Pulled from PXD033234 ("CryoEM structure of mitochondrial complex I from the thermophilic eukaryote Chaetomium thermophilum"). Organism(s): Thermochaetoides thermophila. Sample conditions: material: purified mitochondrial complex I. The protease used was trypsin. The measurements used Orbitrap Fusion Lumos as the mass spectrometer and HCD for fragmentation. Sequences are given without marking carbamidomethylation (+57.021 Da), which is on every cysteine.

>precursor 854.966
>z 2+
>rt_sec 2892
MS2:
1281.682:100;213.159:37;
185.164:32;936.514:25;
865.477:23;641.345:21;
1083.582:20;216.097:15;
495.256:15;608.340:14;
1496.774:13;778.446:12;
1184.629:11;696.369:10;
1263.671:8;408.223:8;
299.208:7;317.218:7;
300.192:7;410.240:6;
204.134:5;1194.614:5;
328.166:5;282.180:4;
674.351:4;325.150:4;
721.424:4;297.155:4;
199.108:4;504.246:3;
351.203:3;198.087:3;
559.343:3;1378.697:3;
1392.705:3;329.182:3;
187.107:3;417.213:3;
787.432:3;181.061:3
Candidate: LVSQPTFASGLLSGFGK
Confidence: almost certain
Modifications: none
Backbone bonds with an ion: 14 of 16
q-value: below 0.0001
From protein: Putative mitochondrial phosphate carrier protein (CTHT_0005820, G0RY88)
Organism: Chaetomium thermophilum
Precursor neutral mass: 1707.917 Da
Fragment annotation: 204.134 -> y2 +GK | 351.203 -> y3 +F | 408.223 -> y4 +G | 495.256 -> y5 +S | 608.340 -> y6 +L | 721.424 -> y7 +L | 778.446 -> y8 +G | 865.477 -> y9 +S | 936.514 -> y10 +A | 1083.582 -> y11 +F | 1184.629 -> y12 +T | 1281.682 -> y13 +P | 641.345 -> y13(2+) | 1496.774 -> y15 +SQ | 213.159 -> b2 +LV | 300.192 -> b3 +S | 187.107 -> y2-NH3 | 1263.671 -> y13-H2O | 1392.705 -> y14-NH3 | 696.369 -> y14-H2O(2+) | 282.180 -> b3-H2O | 410.240 -> b4-H2O | 185.164 -> a2 | 198.087 -> internal-SQ-H2O | 199.108 -> internal-PT | 216.097 -> internal-SQ | 329.182 -> internal-ASGL | 417.213 -> internal-PTFA | 504.246 -> internal-PTFAS